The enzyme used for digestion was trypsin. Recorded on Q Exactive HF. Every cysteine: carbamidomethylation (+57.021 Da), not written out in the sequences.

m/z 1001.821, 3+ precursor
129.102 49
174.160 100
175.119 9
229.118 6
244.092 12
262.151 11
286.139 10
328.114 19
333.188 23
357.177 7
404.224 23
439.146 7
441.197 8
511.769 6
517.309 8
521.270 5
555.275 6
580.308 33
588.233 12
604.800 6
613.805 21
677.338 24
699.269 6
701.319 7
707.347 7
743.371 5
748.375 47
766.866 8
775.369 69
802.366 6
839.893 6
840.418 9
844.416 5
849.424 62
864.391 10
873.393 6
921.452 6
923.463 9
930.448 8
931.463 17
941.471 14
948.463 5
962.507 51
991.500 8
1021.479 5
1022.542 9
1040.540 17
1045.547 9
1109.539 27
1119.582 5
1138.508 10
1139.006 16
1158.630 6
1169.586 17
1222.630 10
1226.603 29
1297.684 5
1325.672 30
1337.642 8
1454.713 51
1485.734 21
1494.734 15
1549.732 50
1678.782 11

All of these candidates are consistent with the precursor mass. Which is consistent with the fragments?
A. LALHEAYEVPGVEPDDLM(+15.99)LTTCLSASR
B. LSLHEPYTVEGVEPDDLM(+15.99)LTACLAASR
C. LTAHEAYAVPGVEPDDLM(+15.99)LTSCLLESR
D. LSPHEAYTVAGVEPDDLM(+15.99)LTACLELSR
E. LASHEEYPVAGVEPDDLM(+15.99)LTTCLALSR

LSLHEPYTVEGVEPDDLM(+15.99)LTACLAASR, option B. Matched b and y fragment ions: 3 for A, 27 for B, 4 for C, 2 for D and 2 for E.

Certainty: confident, 99%
Peaks accounted for: y1 = 175.119, internal-VE = 229.118, y2 = 262.151, internal-VEG = 286.139, internal-PDD = 328.114, y3 = 333.188, y4 = 404.224, internal-VEPD = 441.197, b9-H2O^2 = 511.769, y5 = 517.309, y10^2 = 555.275, b5 = 580.308, internal-PDDLM(+15.99) = 588.233, b11-H2O^2 = 604.800, b11^2 = 613.805, y6 = 677.338, internal-PDDLM(+15.99)L = 701.319, y14-CH4SO^2 = 743.371, y7 = 748.375, y14^2 = 775.369, y15^2 = 839.893, b7 = 840.418, y8 = 849.424, b8-H2O = 923.463, b8 = 941.471, y9 = 962.507, b18^2 = 1021.479, b9 = 1040.540, y10-CH4SO = 1045.547, y10 = 1109.539, y11-CH4SO = 1158.630, b10 = 1169.586, y11 = 1222.630, b11 = 1226.603, a12 = 1297.684, b12 = 1325.672, y12 = 1337.642, b13 = 1454.713, y14-CH4SO = 1485.734, y14 = 1549.732, y15 = 1678.782